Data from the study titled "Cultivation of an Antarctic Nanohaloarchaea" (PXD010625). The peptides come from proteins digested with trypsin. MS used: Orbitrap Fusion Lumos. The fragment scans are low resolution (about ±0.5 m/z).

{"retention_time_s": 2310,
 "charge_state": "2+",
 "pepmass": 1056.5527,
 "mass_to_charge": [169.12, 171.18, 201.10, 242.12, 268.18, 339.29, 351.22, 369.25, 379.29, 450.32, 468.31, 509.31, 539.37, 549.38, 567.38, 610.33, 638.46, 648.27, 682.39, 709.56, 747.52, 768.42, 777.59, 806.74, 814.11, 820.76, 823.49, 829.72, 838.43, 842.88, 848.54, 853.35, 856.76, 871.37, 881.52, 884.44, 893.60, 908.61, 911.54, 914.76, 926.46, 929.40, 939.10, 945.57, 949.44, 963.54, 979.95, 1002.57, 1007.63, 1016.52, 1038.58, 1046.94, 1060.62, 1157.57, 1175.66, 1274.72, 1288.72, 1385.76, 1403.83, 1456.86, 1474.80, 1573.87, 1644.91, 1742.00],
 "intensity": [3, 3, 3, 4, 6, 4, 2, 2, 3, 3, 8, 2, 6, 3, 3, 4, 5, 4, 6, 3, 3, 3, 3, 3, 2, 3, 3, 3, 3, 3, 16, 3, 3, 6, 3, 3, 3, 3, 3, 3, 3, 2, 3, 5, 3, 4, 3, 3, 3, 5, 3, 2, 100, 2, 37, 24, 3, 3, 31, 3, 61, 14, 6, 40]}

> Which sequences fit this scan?
GIAEPAVAEVDPDTVVQFVR
Chance of being right: 99%
Not ruled out: n/a

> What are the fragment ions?
1060.62  y9
1474.80  y13
1742.00  y16
1175.66  y10
1403.83  y12
1274.72  y11
848.54  y7
1573.87  y14
468.31  b5
1644.91  y15
539.37  b6
638.46  b7
945.57  y8-H2O
242.12  b3
963.54  y8
610.33  a7
1385.76  y12-H2O
747.52  y6
1456.86  y13-H2O
838.43  b9
709.56  b8
450.32  b5-H2O
549.38  y4
171.18  b2
1157.57  y10-H2O